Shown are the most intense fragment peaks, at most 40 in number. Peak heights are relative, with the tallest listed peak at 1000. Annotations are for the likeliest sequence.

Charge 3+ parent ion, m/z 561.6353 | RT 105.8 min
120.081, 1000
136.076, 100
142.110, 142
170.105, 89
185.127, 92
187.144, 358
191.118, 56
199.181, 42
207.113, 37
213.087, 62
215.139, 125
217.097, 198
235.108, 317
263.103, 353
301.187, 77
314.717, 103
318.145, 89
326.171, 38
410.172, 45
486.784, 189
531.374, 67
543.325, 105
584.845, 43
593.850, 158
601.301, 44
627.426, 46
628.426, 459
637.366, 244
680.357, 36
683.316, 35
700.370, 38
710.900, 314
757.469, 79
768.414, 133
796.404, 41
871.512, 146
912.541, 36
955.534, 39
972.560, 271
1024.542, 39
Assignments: 185.127 -> y1 +R(+10) | 531.374 -> y4 +PLK(+8) | 628.426 -> y5 +P | 314.717 -> y5^2+ | 757.469 -> y6 +E | 871.512 -> y7 +N | 972.560 -> y8 +T | 486.784 -> y8^2+ | 543.325 -> y9^2+ +I | 593.850 -> y10^2+ +T | 637.366 -> y11^2+ +S | 710.900 -> y12^2+ +F | 768.414 -> y13^2+ +D | 263.103 -> b2 +FD | 410.172 -> b3 +F | 955.534 -> y8-NH3 | 584.845 -> y10-H2O^2+ | 235.108 -> a2 | 187.144 -> TI-CO internal | 215.139 -> TI internal | 120.081 -> immonium F
Suggested sequence: FDFSTITNEPPLK(+8)R(+10)
Est. probability: 99%
Runners-up: -
Mods: a heavy SILAC label on K13 and a heavy SILAC label on R14
Molecular formula: C64[13C]12H117N13[15N]6O23
Theoretical neutral mass: 1681.8794 Da
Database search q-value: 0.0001
Source protein: Inositol-3-phosphate synthase (Inos, O97477)
Taxon: Drosophila melanogaster
Neutral mass: 1681.884 Da
Residues whose order the peaks leave open: P11-K13

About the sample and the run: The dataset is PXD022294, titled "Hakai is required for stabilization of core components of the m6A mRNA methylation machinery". The specimen is from Drosophila melanogaster. Sample details: strain: S2R+; material: cells; silac mix: Hakai knockdown (heavy) vs lacZ control knockdown (light), forward. Peptides were generated by digestion with trypsin. Fragmentation by HCD; spectra measured on Q Exactive Plus.